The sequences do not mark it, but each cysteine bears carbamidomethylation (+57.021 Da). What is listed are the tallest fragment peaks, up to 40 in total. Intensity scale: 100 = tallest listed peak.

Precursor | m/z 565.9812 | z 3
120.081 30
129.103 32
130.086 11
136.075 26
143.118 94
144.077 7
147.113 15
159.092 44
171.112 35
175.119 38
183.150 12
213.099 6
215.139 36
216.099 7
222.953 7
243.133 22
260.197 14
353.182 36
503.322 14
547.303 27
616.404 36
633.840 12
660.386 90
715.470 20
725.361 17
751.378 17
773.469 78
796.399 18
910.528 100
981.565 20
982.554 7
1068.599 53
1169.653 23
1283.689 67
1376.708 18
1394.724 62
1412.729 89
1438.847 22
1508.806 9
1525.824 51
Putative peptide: GLIENTSAHILCLVR
Est. probability: 99%
Chemical formula: C73H126N22O22S; Intensity explained: 68%; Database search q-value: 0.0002; Neutral mass: 1694.922 Da
Annotation: 910.53 y7, 143.12 a2, 660.39 y5, 1412.73 y12, 773.47 y6, 1283.69 y11, 1394.72 y12-H2O, 1068.60 y9, 1525.82 y13, 175.12 y1, 215.14 int. IE-CO, 171.11 b2, 547.30 y4, 1169.65 y10, 243.13 int. IE, 981.57 y8, 633.84 y11-NH3 2+, 216.10 int. NT

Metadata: Species: Verticillium dahliae JR2. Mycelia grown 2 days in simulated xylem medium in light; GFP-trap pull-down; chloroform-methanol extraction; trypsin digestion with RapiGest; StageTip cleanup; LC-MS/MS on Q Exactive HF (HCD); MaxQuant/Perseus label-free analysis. The sample: strain: JR2; material: mycelium; medium: simulated xylem medium; time: 2 days; extract: GFP pull-down eluate. Digestion: trypsin. The instrument was Q Exactive HF. Charge deconvolution was applied to those fragments whose charge was readable.